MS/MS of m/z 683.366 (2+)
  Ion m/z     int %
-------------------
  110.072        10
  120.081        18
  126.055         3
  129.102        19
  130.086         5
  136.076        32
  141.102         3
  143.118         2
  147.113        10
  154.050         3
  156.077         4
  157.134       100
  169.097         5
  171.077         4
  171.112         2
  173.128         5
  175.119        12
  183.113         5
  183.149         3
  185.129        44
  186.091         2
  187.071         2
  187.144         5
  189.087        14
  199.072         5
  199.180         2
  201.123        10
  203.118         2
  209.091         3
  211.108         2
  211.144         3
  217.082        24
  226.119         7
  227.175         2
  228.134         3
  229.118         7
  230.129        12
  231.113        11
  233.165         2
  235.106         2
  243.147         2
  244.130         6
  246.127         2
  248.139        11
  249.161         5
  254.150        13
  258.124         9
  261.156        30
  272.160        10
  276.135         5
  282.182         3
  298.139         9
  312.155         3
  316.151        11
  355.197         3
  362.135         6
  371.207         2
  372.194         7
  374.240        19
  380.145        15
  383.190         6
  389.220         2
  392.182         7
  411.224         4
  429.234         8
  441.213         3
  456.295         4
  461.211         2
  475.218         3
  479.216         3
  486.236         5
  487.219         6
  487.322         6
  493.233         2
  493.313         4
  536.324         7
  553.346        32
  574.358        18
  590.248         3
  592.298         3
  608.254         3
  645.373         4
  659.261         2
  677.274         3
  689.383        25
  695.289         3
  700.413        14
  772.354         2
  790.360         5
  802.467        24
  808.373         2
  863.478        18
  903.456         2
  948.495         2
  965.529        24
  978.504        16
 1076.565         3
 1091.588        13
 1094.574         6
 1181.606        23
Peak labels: 147.113 y1; 261.156 y2; 374.240 y3; 487.322 y4; 574.358 y5; 689.383 y6; 802.467 y7; 965.529 y8; 1094.574 y9; 1181.606 y10; 185.129 b2; 272.160 b3; 129.102 y1-H2O; 130.086 y1-NH3; 243.147 y2-H2O; 244.130 y2-NH3; 948.495 y8-NH3; 1076.565 y9-H2O; 254.150 b3-H2O; 383.190 b4-H2O; 157.134 a2; 173.128 internal LS-CO; 183.113 internal LS-H2O; 189.087 internal SE-CO; 199.072 internal SE-H2O; 199.180 internal LL-CO; 201.123 internal LS; 217.082 internal SE; 227.175 internal LL; 228.134 internal LN; 229.118 internal LD; 298.139 internal LDS-H2O; 316.151 internal LDS; 362.135 internal SEY-H2O; 380.145 internal SEY; 392.182 internal YLD; 429.234 internal LDSL; 479.216 internal YLDS; 493.233 internal LSEY; 136.076 imm(Y)
Potential peptides:
1) ALSEYLDSLLNK (0.99)
Modifications: none
Formula: C61H100N14O21
Observed mass: 1364.717 Da

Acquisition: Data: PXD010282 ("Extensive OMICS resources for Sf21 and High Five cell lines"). Species in the dataset: Spodoptera frugiperda and Trichoplusia ni. Recorded for this sample: strain: Sf21; material: cells; extract: tryptic peptides, high pH reversed-phase prefractionated; method: MaxQuant Andromeda peak list, HCD FTMS. enzyme=trypsin. Charge deconvolution was applied to those fragments whose charge was readable.